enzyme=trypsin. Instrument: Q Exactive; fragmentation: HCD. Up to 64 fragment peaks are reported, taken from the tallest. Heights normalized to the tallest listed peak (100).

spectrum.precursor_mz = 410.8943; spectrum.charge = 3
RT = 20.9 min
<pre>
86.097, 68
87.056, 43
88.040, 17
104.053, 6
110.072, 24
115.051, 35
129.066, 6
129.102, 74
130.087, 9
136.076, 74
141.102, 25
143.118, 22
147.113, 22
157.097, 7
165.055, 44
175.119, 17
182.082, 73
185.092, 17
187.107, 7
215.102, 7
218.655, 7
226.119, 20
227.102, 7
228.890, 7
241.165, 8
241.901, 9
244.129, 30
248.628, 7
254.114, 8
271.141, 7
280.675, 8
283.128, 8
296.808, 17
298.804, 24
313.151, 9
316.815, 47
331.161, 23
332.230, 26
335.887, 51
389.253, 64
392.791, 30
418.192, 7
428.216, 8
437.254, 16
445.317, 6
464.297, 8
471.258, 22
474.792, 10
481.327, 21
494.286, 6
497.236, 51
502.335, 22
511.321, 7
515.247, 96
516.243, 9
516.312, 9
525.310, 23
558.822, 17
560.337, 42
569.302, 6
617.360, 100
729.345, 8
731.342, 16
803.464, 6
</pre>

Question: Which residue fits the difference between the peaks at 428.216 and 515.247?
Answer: The two peaks differ by 87.031; this matches serine (S), residue mass 87.032.

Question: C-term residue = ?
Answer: Lysine (K)

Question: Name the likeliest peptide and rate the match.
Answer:
1. KDPSSVDIK[GG]K | 99%

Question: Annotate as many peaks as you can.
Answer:
86.097,Imm-L/I
88.040,Imm-D
129.102,y1-H2O
130.087,y1-NH3
147.113,y1
226.119,b2-H2O
227.102,b2-NH3
244.129,b2
389.253,y2
428.216,b4
471.258,internal DIK[GG]
494.286,y8++
497.236,b5-H2O
502.335,y3
515.247,b5
617.360,y4
729.345,b7
803.464,y6

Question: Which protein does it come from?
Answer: Tyrosine-protein phosphatase non-receptor type 1 (Ptpn1, P35821), residues 239 to 248.